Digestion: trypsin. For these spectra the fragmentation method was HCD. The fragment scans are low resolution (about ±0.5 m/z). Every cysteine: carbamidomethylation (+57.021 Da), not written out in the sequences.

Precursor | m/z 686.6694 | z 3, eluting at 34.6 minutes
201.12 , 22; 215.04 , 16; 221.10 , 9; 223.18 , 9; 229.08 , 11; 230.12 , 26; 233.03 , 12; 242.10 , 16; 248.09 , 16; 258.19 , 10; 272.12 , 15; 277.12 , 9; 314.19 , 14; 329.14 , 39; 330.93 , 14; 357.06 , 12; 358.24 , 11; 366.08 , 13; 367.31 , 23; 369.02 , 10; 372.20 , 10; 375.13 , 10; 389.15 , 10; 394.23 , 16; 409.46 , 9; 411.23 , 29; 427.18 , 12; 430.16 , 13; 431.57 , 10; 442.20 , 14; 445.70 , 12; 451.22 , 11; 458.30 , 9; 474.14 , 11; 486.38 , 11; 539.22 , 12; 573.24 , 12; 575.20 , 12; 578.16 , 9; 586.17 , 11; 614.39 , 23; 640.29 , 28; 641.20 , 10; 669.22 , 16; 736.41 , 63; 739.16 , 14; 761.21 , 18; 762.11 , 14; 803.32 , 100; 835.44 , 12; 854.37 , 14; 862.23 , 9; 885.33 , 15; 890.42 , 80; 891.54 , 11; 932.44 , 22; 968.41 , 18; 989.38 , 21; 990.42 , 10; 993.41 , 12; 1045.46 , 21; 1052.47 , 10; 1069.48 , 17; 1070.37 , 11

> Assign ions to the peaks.
y(2) +TK = 248.09, y(3) +Y = 411.23, y(4) +K = 539.22, y(5) +T = 640.29, y(7) +DV = 854.37, y(8) +N = 968.41, y(9) +T = 1069.48, b(6) = 451.22, b(8) +YF = 761.21, b(9) +E = 890.42, b(9) 2+ = 445.70, b(10) +V = 989.38, y(2)-H2O = 230.12, y(9)-NH3 = 1052.47, a(4) = 229.08, a(7) = 586.17, b(5) or y(3)-NH3 = 394.23, y(5) isotope = 641.20, b(9) isotope = 891.54, b(10) isotope = 990.42, y(9) isotope = 1070.37

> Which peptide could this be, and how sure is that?
GAGAHGYFEVTNDVTKYTK (0.99)

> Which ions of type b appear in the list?
b6, b8, b9 and b10.

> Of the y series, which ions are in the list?
y2, y3, y4, y5, y7, y8 and y9.